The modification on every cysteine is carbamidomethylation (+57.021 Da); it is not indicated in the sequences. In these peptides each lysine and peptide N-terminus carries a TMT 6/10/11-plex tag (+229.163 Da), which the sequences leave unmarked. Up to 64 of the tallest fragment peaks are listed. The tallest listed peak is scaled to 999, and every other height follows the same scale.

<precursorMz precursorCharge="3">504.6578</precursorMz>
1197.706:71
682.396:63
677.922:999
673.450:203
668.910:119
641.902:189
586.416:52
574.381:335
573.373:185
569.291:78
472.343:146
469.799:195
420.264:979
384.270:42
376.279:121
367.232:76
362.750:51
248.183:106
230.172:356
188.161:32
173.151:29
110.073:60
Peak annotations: y1 376.279; y3 574.381; y4 673.450; y6(2+) 573.373; b1 367.232; b2(2+) 362.750; b3(2+) 420.264; b4(2+) 469.799; imm(H) 110.073; whole tag 230.172
Rank 1: HKDVPTK
Confidence in the match: secure
Formula: C60[13C]12H121N14[15N]3O17; Monoisotopic mass: 1510.9440 Da; Explained intensity: 57%; Backbone bonds with an ion: 5 of 6; Protein match: Phytanoyl-CoA hydroxylase-interacting protein-like (PHYHIPL, Q96FC7); Location: 100-106; Protein's organism: Homo sapiens; Order taken from the database: P5-T6

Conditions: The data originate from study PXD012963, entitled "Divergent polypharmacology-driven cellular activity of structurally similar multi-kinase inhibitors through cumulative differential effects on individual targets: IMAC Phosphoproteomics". Taxonomy: Homo sapiens. The study compares two structurally related multi-kinase inhibitors, foretinib and cabozantinib, in lung cancer cells to explain their different anticancer activity. This dataset holds IMAC phosphoproteomics of H1155 cells treated with either drug or DMSO in duplicate, with all six samples combined in one TMT 6-plex pool and split into fractions. Sample conditions: strain: NCI-H1155; material: cells; health: lung cancer cell line; dose: 1 µM; time: 3 h; extract: IMAC phosphopeptide enrichment; tmt channels: DMSO vehicle, foretinib, cabozantinib (duplicates each). Enzyme used for proteolysis: trypsin. Mass spectrometer: Q Exactive.